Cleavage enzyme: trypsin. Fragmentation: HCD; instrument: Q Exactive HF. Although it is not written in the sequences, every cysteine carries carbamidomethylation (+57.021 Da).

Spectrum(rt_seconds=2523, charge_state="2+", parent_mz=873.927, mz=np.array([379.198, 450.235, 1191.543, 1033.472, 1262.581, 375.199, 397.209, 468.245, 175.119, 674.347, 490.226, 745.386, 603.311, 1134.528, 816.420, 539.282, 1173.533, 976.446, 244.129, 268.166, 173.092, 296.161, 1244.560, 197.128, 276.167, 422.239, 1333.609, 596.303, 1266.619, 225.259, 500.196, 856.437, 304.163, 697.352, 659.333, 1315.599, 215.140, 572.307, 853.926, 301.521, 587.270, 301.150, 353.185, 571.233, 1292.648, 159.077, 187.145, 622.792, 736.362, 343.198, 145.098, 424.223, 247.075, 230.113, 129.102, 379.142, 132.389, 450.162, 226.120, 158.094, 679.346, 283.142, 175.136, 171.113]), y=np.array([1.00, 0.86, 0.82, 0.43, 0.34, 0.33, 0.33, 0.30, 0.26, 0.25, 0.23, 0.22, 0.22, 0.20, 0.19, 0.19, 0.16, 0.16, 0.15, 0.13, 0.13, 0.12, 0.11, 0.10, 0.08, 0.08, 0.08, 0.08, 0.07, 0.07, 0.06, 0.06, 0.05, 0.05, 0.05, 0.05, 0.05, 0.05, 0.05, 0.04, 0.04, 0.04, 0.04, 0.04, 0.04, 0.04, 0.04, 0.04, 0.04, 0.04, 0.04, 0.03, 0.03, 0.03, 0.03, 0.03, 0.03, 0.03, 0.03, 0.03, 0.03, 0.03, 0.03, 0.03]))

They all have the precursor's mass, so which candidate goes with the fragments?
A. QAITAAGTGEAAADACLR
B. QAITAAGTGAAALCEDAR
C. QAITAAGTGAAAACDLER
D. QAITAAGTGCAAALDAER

D; QAITAAGTGCAAALDAER. b and y ions matched to peaks: 7 for A, 8 for B, 8 for C and 14 for D.

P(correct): 0.99
Peak assignments:
| m/z | ion |
|---|---|
| 145.10 | int TA-CO |
| 158.09 | y1-NH3 |
| 159.08 | int GT |
| 173.09 | int TA |
| 175.12 | y1 |
| 187.15 | int IT-CO |
| 197.13 | int IT-H2O |
| 215.14 | int IT |
| 226.12 | int TAA-H2O |
| 230.11 | int AGT |
| 244.13 | int TAA |
| 296.16 | b3-NH3 |
| 301.15 | int TAAG |
| 304.16 | y2 |
| 375.20 | y3 |
| 397.21 | b4-NH3 |
| 468.25 | b5-NH3 |
| 490.23 | y4 |
| 539.28 | b6-NH3 |
| 587.27 | y12-H2O++ |
| 596.30 | b7-NH3 |
| 603.31 | y5 |
| 622.79 | y13-H2O++ |
| 674.35 | y6 |
| 697.35 | b8-NH3 |
| 745.39 | y7 |
| 816.42 | y8 |
| 976.45 | y9 |
| 1033.47 | y10 |
| 1134.53 | y11 |
| 1173.53 | y12-H2O |
| 1191.54 | y12 |
| 1244.56 | y13-H2O |
| 1262.58 | y13 |
| 1315.60 | y14-H2O |
| 1333.61 | y14 |